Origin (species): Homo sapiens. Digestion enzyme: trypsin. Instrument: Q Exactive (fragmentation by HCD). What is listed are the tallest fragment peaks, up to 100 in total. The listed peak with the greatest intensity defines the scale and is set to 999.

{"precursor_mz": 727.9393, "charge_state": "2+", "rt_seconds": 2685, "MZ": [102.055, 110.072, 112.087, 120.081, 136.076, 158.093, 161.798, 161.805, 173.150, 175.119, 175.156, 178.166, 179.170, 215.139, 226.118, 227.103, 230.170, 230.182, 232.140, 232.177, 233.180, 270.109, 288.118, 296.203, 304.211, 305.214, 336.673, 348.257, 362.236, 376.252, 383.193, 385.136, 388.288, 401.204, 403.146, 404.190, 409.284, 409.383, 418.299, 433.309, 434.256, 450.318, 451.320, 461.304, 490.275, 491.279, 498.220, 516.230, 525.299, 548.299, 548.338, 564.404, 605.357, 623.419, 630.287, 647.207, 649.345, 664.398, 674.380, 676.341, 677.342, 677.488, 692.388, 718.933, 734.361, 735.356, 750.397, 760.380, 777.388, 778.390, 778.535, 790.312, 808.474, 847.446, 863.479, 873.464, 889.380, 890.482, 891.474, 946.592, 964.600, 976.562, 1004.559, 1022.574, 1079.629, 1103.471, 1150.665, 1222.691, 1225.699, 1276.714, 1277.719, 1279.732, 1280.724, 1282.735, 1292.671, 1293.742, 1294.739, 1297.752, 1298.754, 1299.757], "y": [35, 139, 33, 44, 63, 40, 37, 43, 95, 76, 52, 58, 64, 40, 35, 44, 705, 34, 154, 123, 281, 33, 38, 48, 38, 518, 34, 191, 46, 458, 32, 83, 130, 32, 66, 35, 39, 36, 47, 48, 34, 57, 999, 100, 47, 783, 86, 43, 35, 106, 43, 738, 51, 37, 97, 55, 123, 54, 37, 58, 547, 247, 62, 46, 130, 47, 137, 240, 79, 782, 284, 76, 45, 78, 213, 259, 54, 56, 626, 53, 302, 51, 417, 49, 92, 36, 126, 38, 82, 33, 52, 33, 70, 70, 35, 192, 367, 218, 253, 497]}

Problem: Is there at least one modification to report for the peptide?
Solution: Yes. Modification entry: a TMTpro tag on the N-terminus and a TMTpro tag on K8.

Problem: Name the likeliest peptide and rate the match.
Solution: (tmtpro)-ADGETILK(tmtpro)
ID confidence: near certain, 99%
Other candidates: none close

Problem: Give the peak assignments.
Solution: 102.055 immonium E; 215.139 internal TI; 270.109 internal GET-18; 288.118 internal GET; 305.214 whole tag; 348.257 a1; 376.252 b1; 401.204 internal GETI; 403.146 internal DGET; 433.309 y1-18; 451.320 y1; 491.279 b2; 548.299 b3; 564.404 y2; 649.345 a4; 677.342 b4; 677.488 y3; 718.933 parent-18^2; 750.397 a5; 760.380 b5-18; 778.390 b5; 778.535 y4; 863.479 a6; 873.464 b6-18; 891.474 b6; 946.592 y6-18; 964.600 y6; 976.562 a7; 1004.559 b7; 1079.629 y7

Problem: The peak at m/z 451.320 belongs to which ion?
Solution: The ion y1 accounts for m/z 451.320: the last residue (K), charge 1+.

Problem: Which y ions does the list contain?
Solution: y1, y2, y3, y4, y6 and y7.

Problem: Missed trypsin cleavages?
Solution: Missed cleavages: none.